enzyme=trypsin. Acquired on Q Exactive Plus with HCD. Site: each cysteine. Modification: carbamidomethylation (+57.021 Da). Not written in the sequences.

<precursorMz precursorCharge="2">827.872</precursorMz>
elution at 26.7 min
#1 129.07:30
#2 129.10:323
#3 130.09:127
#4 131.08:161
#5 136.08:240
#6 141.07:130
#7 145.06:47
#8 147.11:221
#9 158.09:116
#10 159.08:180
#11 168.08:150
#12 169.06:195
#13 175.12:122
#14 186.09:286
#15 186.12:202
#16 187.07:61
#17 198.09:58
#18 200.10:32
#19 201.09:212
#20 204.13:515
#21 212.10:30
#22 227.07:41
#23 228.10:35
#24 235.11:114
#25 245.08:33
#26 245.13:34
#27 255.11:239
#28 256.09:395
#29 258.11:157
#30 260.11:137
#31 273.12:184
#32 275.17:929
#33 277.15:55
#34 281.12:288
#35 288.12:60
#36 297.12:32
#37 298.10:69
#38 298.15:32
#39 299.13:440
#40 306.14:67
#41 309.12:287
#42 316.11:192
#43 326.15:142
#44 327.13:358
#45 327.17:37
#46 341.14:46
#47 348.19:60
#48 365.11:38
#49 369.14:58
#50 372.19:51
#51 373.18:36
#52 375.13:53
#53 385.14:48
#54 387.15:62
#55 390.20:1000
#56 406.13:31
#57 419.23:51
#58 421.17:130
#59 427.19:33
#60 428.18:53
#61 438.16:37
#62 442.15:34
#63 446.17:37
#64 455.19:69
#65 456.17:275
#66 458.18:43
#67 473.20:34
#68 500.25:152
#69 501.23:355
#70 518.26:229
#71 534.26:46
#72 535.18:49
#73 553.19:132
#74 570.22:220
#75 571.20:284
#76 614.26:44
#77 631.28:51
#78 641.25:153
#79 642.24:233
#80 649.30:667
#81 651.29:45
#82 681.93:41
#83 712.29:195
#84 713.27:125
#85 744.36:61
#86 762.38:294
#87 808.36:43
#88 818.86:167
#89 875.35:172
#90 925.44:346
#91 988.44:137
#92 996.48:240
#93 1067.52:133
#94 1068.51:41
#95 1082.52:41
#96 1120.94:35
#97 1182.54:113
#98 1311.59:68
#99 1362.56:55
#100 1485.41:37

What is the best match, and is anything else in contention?
QGSAEDAAYIMQN[Deamidated]AGK (prob. 99%)

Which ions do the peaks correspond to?
129.07 -> internal-AG | 129.10 -> y_1-H2O | 130.09 -> y_1-NH3 | 131.08 -> internal-SA-CO | 136.08 -> immonium Y | 141.07 -> internal-SA-H2O | 145.06 -> internal-GS | 147.11 -> y_1 | 158.09 -> a_2 | 159.08 -> internal-SA | 168.08 -> b_2-H2O | 169.06 -> b_2-NH3 | 186.09 -> b_2 | 186.12 -> y_2-H2O | 187.07 -> internal-DA | 201.09 -> internal-AE | 204.13 -> y_2 | 227.07 -> internal-ED-H2O | 235.11 -> internal-AY | 245.08 -> internal-ED | 245.13 -> internal-IM | 255.11 -> b_3-H2O | 256.09 -> b_3-NH3 | 258.11 -> internal-DAA | 260.11 -> internal-MQ | 273.12 -> b_3 | 275.17 -> y_3 | 277.15 -> internal-YI | 288.12 -> internal-SAE | 298.10 -> internal-AED-H2O | 306.14 -> internal-AAY | 316.11 -> internal-AED | 326.15 -> b_4-H2O | 327.13 -> b_4-NH3 | 348.19 -> internal-AYI | 372.19 -> y_4-H2O | 375.13 -> internal-MQN[Deamidated] | 387.15 -> internal-AEDA | 390.20 -> y_4 | 419.23 -> internal-AAYI | 421.17 -> internal-DAAY | 446.17 -> internal-MQN[Deamidated]A | 455.19 -> b_5-H2O | 456.17 -> b_5-NH3 | 473.20 -> b_5 | 501.23 -> y_5-NH3 | 518.26 -> y_5 | 534.26 -> y_10(2+) | 570.22 -> b_6-H2O | 571.20 -> b_6-NH3 | 641.25 -> b_7-H2O | 642.24 -> b_7-NH3 | 649.30 -> y_6 | 712.29 -> b_8-H2O | 713.27 -> b_8-NH3 | 762.38 -> y_7 | 818.86 -> precursor-H2O(2+) | 875.35 -> b_9-H2O | 925.44 -> y_8 | 988.44 -> b_10-H2O | 996.48 -> y_9 | 1067.52 -> y_10 | 1182.54 -> y_11 | 1311.59 -> y_12 | 1362.56 -> b_13-H2O

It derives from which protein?
NAD(P) transhydrogenase subunit beta (F7D13_11045, A0ABX6EJF4, Methylocystis rosea), residues 294 to 309; the same sequence is also encoded elsewhere (other genes: 1).

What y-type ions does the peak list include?
y1, y2, y3, y4, y5, y6, y7, y8, y9, y10, y11 and y12.

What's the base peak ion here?
Identity of m/z 390.20: y_4 - the last 4 residues (NAGK), charge 1+.